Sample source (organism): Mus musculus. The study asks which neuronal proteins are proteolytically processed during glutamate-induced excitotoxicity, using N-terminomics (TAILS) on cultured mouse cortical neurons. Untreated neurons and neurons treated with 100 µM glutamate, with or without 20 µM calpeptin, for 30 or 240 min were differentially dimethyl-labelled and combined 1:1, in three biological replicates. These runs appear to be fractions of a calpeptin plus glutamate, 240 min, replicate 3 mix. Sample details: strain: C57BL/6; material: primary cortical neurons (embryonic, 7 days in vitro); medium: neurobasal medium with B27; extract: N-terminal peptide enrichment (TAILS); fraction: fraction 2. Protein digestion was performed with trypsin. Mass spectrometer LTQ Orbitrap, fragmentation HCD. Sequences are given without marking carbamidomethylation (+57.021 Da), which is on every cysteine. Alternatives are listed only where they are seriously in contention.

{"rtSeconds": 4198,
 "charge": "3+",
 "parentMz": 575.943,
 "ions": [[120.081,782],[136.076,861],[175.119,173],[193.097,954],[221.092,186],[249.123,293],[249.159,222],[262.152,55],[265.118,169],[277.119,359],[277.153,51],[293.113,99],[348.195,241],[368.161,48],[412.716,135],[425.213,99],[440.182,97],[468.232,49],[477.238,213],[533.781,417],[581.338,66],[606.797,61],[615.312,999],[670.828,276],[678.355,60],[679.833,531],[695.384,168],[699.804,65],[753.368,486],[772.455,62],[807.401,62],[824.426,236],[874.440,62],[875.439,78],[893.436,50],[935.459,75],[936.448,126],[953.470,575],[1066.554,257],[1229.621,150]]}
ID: GYFEYIEENK[Dimethyl]YSR 90%
Chemical formula: C80H112N18O25
Theoretical neutral mass: 1724.8046 Da
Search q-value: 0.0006
Precursor neutral mass: 1724.807 Da
Residues whose order the peaks leave open: G1-Y2
Assignments: y9 2+ = 615.312; a2 = 193.097; imm. Y = 136.076; imm. F = 120.081; y7 = 953.470; y10 2+ = 679.833; y11 2+ = 753.368; y8 2+ = 533.781; FE internal = 277.119; FE-CO internal = 249.123; y10-H2O 2+ = 670.828; y8 = 1066.554; y5 2+ = 348.195; y6 = 824.426; YI-CO internal = 249.159; y7 2+ = 477.238; b2 = 221.092; y1 = 175.119; EY-CO internal = 265.118; y5 = 695.384; y9 = 1229.621; y6 2+ = 412.716; y7-NH3 = 936.448; EY internal = 293.113; y3 = 425.213; YFE internal = 440.182; y7-H2O = 935.459; y4 = 581.338; y6-NH3 = 807.401; y9-NH3 2+ = 606.797; y5-NH3 = 678.355; y2 = 262.152; YI internal = 277.153; y7-H2O 2+ = 468.232; b3 = 368.161